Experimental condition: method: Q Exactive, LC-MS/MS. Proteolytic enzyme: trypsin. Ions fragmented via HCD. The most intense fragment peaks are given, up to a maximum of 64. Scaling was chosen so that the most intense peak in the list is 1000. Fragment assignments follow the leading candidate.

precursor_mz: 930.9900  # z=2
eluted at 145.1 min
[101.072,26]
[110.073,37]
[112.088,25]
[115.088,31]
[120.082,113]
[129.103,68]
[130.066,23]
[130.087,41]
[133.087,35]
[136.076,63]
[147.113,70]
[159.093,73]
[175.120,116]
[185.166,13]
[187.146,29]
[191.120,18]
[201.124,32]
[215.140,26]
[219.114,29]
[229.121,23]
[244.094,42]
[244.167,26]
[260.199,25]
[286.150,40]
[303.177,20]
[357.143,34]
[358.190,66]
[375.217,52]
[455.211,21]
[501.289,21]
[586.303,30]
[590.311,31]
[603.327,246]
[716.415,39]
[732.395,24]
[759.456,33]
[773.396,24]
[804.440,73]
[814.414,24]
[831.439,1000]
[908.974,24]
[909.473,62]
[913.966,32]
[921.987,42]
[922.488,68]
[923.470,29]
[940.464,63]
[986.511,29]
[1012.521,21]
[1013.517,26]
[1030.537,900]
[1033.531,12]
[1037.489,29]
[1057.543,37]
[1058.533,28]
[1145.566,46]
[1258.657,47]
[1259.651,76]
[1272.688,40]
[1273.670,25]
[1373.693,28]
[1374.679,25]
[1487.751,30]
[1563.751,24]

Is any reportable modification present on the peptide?
No, there is none to report.

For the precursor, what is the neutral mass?
Subtract 1.00728 from the m/z and multiply the result by 2: 1859.965 Da.

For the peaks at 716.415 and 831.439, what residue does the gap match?
Gap 115.024: aspartate (D), residue mass 115.027.

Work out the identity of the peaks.
m/z 175.120: y1 +R
m/z 303.177: y2 +Q
m/z 590.311: y4 +TW
m/z 804.440: y6 +TI
m/z 1030.537: y8 +PE
m/z 1145.566: y9 +D
m/z 1258.657: y10 +I
m/z 1373.693: y11 +D
m/z 219.114: b2 +FA
m/z 375.217: b3 +R
m/z 603.327: b5 +LD
m/z 716.415: b6 +I
m/z 831.439: b7 +D
m/z 1057.543: b9 +PE
m/z 286.150: y2-NH3
m/z 1012.521: y8-H2O
m/z 1013.517: y8-NH3
m/z 358.190: b3-NH3
m/z 586.303: b5-NH3
m/z 814.414: b7-NH3
m/z 191.120: a2
m/z 921.987: p-H2O++
m/z 922.488: p-NH3++
m/z 187.146: internal TI-CO
m/z 201.124: internal LD-CO
m/z 215.140: internal TI
m/z 229.121: internal LD
m/z 101.072: Q immonium
m/z 112.088: R-NH3 immonium
m/z 120.082: F immonium
m/z 159.093: W immonium

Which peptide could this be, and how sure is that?
FARLDIDPETITWQR (very high, 99%)

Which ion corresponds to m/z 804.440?
Ion y6 is the peak at m/z 804.440: the last 6 residues (TITWQR), charge 1+.

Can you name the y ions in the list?
y1, y2, y4, y6, y8, y9, y10 and y11.

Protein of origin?
C-1-tetrahydrofolate synthase, cytoplasmic (MTHFD1, P11586), residues 518 to 532.